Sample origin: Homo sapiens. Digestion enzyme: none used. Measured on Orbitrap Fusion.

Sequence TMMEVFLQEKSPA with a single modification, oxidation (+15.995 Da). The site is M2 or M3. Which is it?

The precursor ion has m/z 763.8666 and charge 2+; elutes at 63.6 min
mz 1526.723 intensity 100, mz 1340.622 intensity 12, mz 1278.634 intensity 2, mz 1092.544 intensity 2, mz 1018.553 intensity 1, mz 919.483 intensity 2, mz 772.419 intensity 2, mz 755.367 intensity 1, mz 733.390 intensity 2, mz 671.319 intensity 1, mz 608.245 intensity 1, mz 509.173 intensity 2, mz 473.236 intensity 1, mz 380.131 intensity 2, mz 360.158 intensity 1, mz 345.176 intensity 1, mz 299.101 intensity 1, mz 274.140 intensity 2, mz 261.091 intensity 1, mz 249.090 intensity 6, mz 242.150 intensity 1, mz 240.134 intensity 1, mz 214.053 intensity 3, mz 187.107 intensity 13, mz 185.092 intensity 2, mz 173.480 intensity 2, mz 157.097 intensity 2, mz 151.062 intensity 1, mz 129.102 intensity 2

The modification must be on M2, not on M3, to fit b2+ at 249.090 and y11+ at 1278.634. Answer: M2 (TM(+15.99)MEVFLQEKSPA).

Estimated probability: 0.99
Fragment assignments:
185.092: b2-CH4SO+
187.107: y2+
249.090: b2+
274.140: y3+
345.176: internal EKS
360.158: internal MEV
380.131: b3+
473.236: internal QEKS
509.173: b4+
608.245: b5+
772.419: y7+
919.483: y8+
1018.553: y9+
1278.634: y11+
1340.622: b11+
1526.723: precursor+